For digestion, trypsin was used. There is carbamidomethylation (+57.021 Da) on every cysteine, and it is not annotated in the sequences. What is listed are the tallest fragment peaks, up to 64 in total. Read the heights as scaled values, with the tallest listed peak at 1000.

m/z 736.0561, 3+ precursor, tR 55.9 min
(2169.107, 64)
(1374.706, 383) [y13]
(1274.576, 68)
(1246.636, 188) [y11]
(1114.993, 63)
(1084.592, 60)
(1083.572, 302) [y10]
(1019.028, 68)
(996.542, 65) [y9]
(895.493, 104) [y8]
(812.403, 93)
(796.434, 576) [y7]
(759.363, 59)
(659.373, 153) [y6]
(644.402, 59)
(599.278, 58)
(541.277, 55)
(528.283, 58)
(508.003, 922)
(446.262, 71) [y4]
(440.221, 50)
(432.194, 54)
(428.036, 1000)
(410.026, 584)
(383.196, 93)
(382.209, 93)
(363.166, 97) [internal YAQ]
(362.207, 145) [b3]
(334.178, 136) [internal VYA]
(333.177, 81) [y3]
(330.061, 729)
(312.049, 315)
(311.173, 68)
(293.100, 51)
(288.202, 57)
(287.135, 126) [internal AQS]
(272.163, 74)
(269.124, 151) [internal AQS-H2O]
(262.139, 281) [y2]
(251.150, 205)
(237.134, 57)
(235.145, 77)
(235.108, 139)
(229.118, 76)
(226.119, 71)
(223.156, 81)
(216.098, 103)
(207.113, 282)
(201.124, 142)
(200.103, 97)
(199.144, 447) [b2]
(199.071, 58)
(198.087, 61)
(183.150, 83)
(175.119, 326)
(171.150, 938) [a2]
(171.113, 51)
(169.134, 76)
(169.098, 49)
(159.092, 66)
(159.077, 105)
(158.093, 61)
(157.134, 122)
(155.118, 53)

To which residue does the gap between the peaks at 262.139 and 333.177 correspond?
The match is alanine (A): gap 71.038, residue mass 71.037.

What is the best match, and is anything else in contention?
VVYAQSALGAYSTVHNVLADK (prob. 99%)